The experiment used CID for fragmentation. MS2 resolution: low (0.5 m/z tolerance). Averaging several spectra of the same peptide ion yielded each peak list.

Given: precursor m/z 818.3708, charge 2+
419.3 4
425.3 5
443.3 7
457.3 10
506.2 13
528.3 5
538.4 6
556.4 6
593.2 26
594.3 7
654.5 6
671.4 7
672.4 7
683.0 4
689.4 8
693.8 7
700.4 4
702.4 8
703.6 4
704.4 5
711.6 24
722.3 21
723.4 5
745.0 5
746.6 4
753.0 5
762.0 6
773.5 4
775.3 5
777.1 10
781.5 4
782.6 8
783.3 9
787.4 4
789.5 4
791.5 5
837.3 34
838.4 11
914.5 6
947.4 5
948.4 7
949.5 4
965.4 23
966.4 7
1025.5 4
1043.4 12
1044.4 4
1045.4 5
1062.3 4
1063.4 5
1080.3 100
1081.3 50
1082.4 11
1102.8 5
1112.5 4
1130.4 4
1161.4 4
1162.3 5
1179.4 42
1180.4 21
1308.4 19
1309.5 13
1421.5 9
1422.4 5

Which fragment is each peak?
* 506.2 = y4+
* 593.2 = y5+ +S
* 722.3 = y6+ +E
* 837.3 = y7+ +D
* 965.4 = y8+ +Q
* 1080.3 = y9+ +D
* 1179.4 = y10+ +V
* 1308.4 = y11+ +E
* 1421.5 = y12+ +L
* 711.6 = y12++
* 762.0 = y13++ +T
* 457.3 = b4+
* 556.4 = b5+ +V
* 671.4 = b6+ +D
* 914.5 = b8+ +QD
* 1043.4 = b9+ +E
* 1130.4 = b10+ +S
* 704.4 = y6-H2O+
* 947.4 = y8-H2O+
* 948.4 = y8-NH3+
* 1062.3 = y9-H2O+
* 1063.4 = y9-NH3+
* 1161.4 = y10-H2O+
* 702.4 = y12-H2O++
* 538.4 = b5-H2O+
* 781.5 = b7-H2O+
* 1025.5 = b9-H2O+
* 1112.5 = b10-H2O+
* 528.3 = a5+
* 594.3 = y5+ isotope
* 723.4 = y6+ isotope
* 838.4 = y7+ isotope
* 949.5 = y8-NH3+ isotope
* 966.4 = y8+ isotope
* 1044.4 = b9+ isotope
* 1081.3 = y9+ isotope
* 1180.4 = y10+ isotope
* 1309.5 = y11+ isotope
* 1422.4 = y12+ isotope

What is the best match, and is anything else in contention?
- ITLEVDQDESSEDR [99%]

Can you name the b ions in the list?
b4, b5, b6, b8, b9 and b10.

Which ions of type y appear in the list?
y4, y5, y6, y7, y8, y9, y10, y11, y12 and y13.

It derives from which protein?
Phosphotransferase RcsD (rcsD, P39838), residues 590 to 603.